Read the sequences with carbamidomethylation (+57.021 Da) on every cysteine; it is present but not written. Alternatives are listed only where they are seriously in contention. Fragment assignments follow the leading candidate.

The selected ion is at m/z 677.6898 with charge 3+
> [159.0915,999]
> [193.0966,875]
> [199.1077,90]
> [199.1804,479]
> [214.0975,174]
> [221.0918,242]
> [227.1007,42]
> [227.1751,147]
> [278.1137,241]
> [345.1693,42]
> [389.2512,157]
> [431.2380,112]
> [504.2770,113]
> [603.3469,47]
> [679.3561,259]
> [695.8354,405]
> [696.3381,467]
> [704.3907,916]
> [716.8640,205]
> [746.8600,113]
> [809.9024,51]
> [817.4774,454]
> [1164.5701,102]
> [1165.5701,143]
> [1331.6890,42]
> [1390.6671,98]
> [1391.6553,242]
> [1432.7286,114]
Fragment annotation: W immonium = 159.09, a2 = 199.18, b2 = 227.18, y4 = 389.25, y5 = 504.28, y6 = 603.35, y7 = 704.39, y14^2+ = 716.86, y15^2+ = 809.90, y8 = 817.48, y13 = 1331.69, y14 = 1432.73
Sequence: LLWWTGDDNLITVDGGKK
Posterior probability: 99%
Modified residues: none
Formula: C93H143N23O28
Calculated monoisotopic mass: 2030.0473 Da
Precursor error: +0.1 ppm
Bond coverage: 9 of 17
Protein match: Inactive transglutaminase fused to 7 transmembrane helices (PP_2331, Q88KF9)

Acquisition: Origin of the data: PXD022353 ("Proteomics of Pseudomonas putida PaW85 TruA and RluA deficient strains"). organism=Pseudomonas putida KT2440. The sample: strain: PaW85 (KT2440 isogenic); material: whole cells; genotype: truA deletion; medium: M9 glucose + casamino acids; time: mid-log phase. For digestion, trypsin was used. Instrument for these spectra: LTQ Orbitrap XL.